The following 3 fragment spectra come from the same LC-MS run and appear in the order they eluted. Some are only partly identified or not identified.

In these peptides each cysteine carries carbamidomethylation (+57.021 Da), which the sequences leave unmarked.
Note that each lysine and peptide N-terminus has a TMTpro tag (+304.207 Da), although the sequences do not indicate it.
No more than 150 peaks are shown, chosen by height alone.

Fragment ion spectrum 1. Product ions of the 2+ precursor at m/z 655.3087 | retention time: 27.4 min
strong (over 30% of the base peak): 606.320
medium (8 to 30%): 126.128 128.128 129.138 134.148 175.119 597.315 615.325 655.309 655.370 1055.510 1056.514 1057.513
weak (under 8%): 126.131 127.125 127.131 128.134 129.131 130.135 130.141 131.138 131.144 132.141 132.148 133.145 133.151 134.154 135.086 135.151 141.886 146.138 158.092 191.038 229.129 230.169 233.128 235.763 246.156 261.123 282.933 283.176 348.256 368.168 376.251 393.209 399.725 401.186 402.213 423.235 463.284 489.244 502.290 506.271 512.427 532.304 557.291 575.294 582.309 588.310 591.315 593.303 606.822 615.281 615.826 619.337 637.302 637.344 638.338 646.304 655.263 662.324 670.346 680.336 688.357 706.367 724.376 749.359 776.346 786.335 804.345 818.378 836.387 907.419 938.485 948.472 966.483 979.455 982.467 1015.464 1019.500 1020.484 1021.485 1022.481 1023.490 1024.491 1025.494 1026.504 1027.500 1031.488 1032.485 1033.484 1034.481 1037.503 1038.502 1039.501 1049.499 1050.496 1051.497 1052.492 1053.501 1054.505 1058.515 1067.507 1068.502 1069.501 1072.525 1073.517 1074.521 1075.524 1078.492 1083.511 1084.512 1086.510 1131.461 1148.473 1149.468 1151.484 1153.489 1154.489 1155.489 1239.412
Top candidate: ASS[Phospho]SSPYAR (moderate, 65%); or AS[Phospho]SSSPYAR (very weak, 35%)
Peaks accounted for (top candidate): 175.119 (y1), 246.156 (y2), 506.271 (y4), 593.303 (y5), 680.336 (y6), 376.251 (b1), 463.284 (b2), 804.345 (b5), 158.092 (y1-NH3), 229.129 (y2-NH3), 489.244 (y4-NH3), 575.294 (y5-H2O), 662.324 (y6-H2O), 749.359 (y7-H3PO4), 836.387 (y8-H3PO4), 532.304 (b3-H3PO4), 619.337 (b4-H3PO4), 706.367 (b5-H3PO4), 786.335 (b5-H2O), 966.483 (b7-H3PO4), 348.256 (a1), 776.346 (a5), 606.320 (precursor-H3PO4^2), 646.304 (precursor-H2O^2), 655.309 (precursor^2), 233.128 (PY-CO internal), 261.123 (PY internal), 126.128 (reporter ion), 126.131 (reporter ion), 127.125 (reporter ion), 127.131 (reporter ion), 128.128 (reporter ion), 128.134 (reporter ion), 129.131 (reporter ion), 129.138 (reporter ion), 130.135 (reporter ion), 130.141 (reporter ion), 131.138 (reporter ion), 131.144 (reporter ion), 132.141 (reporter ion), 132.148 (reporter ion), 133.145 (reporter ion), 133.151 (reporter ion), 134.148 (reporter ion), 134.154 (reporter ion), 135.151 (reporter ion), 606.822 (precursor-H3PO4^2 13C)

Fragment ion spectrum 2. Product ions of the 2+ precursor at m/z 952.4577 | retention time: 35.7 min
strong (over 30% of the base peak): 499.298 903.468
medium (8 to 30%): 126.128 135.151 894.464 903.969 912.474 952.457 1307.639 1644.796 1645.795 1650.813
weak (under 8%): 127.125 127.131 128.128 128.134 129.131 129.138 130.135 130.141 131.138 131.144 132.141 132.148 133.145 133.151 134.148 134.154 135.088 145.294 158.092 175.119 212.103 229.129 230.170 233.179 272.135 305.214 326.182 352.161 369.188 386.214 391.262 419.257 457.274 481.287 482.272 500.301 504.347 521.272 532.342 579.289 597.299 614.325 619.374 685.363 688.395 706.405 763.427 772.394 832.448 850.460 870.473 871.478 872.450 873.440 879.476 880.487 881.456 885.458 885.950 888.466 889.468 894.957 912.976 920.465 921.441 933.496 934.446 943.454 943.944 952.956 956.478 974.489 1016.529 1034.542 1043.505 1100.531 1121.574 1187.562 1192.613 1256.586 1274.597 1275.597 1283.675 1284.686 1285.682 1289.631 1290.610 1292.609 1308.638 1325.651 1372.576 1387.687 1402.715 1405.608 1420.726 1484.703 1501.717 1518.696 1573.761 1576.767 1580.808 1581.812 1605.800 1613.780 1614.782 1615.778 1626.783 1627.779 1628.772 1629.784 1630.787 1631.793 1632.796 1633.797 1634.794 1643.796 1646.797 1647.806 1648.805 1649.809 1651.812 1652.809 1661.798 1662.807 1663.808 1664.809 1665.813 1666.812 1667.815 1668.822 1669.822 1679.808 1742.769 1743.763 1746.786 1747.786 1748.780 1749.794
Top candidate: NISSGS[Phospho]TTSADLPNR (very strong, 98%)
Peaks accounted for: 175.119 (y1), 386.214 (y3), 499.298 (y4), 614.325 (y5), 685.363 (y6), 772.394 (y7), 873.440 (y8), 974.489 (y9), 1372.576 (y13), 419.257 (b1), 532.342 (b2), 619.374 (b3), 706.405 (b4), 763.427 (b5), 1405.608 (b11), 1518.696 (b12), 158.092 (y1-NH3), 272.135 (y2-NH3), 369.188 (y3-NH3), 481.287 (y4-H2O), 482.272 (y4-NH3), 597.299 (y5-NH3), 956.478 (y9-H2O), 1043.505 (y10-H3PO4), 1100.531 (y11-H3PO4), 1187.562 (y12-H3PO4), 1274.597 (y13-H3PO4), 1387.687 (y14-H3PO4), 688.395 (b4-H2O), 832.448 (b6-H3PO4), 933.496 (b7-H3PO4), 1034.542 (b8-H3PO4), 1121.574 (b9-H3PO4), 1192.613 (b10-H3PO4), 1307.639 (b11-H3PO4), 1420.726 (b12-H3PO4), 391.262 (a1), 504.347 (a2), 903.468 (precursor-H3PO4^2), 943.454 (precursor-H2O^2), 943.944 (precursor-NH3^2), 952.457 (precursor^2), 212.103 (PN internal), 305.214 (tag ion), 126.128 (reporter ion), 127.125 (reporter ion), 127.131 (reporter ion), 128.128 (reporter ion), 128.134 (reporter ion), 129.131 (reporter ion), 129.138 (reporter ion), 130.135 (reporter ion), 130.141 (reporter ion), 131.138 (reporter ion), 131.144 (reporter ion), 132.141 (reporter ion), 132.148 (reporter ion), 133.145 (reporter ion), 133.151 (reporter ion), 134.148 (reporter ion), 134.154 (reporter ion), 135.151 (reporter ion), 500.301 (y4 13C), 903.969 (precursor-H3PO4^2 13C), 952.956 (precursor^2 13C), 1275.597 (y13-H3PO4 13C), 1308.638 (b11-H3PO4 13C)

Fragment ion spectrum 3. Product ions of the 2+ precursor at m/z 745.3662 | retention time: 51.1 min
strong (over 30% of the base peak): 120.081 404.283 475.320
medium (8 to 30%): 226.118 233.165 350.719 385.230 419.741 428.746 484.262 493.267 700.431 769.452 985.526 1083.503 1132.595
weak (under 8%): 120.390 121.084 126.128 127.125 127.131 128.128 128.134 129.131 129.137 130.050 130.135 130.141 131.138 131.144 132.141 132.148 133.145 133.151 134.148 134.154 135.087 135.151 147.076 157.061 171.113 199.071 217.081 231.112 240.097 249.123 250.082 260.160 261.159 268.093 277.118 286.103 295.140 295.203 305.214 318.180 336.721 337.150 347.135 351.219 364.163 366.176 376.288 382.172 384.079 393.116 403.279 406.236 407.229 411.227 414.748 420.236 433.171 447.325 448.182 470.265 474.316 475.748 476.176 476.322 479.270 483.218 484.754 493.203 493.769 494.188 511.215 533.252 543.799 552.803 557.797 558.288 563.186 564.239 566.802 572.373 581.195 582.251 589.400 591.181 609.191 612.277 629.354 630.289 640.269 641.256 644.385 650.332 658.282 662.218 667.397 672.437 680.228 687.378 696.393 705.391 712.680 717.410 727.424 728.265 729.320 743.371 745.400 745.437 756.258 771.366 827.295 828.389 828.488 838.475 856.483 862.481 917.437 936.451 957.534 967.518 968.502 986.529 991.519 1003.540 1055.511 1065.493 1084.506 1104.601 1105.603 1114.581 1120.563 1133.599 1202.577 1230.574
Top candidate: VAPQS[Phospho]SEFIGA (strong, 95%)
Peaks accounted for: 147.076 (y2), 260.160 (y3), 407.229 (y4), 404.283 (b1), 475.320 (b2), 572.373 (b3), 700.431 (b4), 1083.503 (b7), 1230.574 (b8), 917.437 (y9-H3PO4), 769.452 (b5-H3PO4), 856.483 (b6-H3PO4), 936.451 (b6-H2O), 985.526 (b7-H3PO4), 1065.493 (b7-H2O), 1132.595 (b8-H3PO4), 376.288 (a1), 447.325 (a2), 672.437 (a4), 1055.511 (a7), 1202.577 (a8), 171.113 (IG internal), 199.071 (SE-H2O internal), 217.081 (SE internal), 226.118 (PQ internal), 233.165 (FI-CO internal), 249.123 (EF-CO internal), 261.159 (FI internal), 277.118 (EF internal), 318.180 (FIG internal), 384.079 (S[Phospho]SE internal), 393.116 (PQS[Phospho] internal), 609.191 (PQS[Phospho]SE internal), 756.258 (PQS[Phospho]SEF internal), 120.081 (immonium F), 305.214 (tag ion), 126.128 (reporter ion), 127.125 (reporter ion), 127.131 (reporter ion), 128.128 (reporter ion), 128.134 (reporter ion), 129.131 (reporter ion), 129.137 (reporter ion), 130.135 (reporter ion), 130.141 (reporter ion), 131.138 (reporter ion), 131.144 (reporter ion), 132.141 (reporter ion), 132.148 (reporter ion), 133.145 (reporter ion), 133.151 (reporter ion), 134.148 (reporter ion), 134.154 (reporter ion), 135.151 (reporter ion), 121.084 (immonium F 13C), 476.322 (b2 13C), 986.529 (b7-H3PO4 13C), 1084.506 (b7 13C), 1133.599 (b8-H3PO4 13C)

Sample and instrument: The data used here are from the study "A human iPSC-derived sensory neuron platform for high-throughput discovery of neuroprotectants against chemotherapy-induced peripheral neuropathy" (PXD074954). The sample originates from Homo sapiens. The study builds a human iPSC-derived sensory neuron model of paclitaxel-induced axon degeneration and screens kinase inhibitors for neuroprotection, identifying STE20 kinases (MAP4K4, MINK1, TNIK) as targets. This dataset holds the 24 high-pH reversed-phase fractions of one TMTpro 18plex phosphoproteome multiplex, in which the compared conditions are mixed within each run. SDS lysis, reduction/alkylation, methanol/chloroform precipitation, Lys-C/trypsin digestion, Fe-NTA phosphopeptide enrichment, TMTpro 18plex labelling, high-pH reversed-phase fractionation into 24 fractions, LC-MS/MS on Orbitrap Ascend. Conditions of this sample: run type: fraction series; extract: Fe-NTA phosphopeptide enrichment; fraction: 21. The peptides result from digestion with trypsin. Spectra were acquired by HCD fragmentation; the instrument was Orbitrap Ascend.